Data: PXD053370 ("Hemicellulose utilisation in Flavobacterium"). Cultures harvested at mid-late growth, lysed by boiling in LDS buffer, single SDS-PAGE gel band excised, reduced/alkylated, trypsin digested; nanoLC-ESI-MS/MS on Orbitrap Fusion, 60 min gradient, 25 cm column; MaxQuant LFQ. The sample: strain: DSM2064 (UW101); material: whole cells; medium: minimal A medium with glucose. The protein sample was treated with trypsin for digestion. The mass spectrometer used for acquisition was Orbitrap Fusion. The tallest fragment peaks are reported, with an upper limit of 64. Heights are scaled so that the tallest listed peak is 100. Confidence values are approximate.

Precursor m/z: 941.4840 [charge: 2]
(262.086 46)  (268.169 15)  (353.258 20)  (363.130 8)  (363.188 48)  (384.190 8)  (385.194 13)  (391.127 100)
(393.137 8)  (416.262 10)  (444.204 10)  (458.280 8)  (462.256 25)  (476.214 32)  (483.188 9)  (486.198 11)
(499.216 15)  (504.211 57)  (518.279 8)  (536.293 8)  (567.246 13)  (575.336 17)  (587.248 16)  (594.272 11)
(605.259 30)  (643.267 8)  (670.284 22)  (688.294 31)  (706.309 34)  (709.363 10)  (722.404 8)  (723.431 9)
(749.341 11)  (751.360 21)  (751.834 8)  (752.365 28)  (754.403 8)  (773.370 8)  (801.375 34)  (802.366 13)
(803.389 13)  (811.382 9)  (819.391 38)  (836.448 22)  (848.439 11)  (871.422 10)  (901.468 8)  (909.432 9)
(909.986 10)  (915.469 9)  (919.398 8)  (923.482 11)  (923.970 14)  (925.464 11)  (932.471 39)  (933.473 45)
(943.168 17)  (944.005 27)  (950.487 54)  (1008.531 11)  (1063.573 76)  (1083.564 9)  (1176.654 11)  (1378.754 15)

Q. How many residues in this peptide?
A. Its length is 16 residues.

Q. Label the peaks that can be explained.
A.
mz,ion
262.086,b2+
363.130,a3+
363.188,y3+
391.127,b3+
462.256,y4+
476.214,a4+
486.198,b4-H2O+
504.211,b4+
575.336,y5+
587.248,b5-H2O+
605.259,b5+
688.294,b6-H2O+
706.309,b6+
722.404,y6+
801.375,b7-H2O+
802.366,b7-NH3+
819.391,b7+
836.448,y7+
932.471,b8+
933.473,y8-NH3+
950.487,y8+
1063.573,y9+
1176.654,y10+
1378.754,y12+

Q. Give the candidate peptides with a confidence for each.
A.
1. M(ox)NEITTILNNFLVDTK	firm, 99%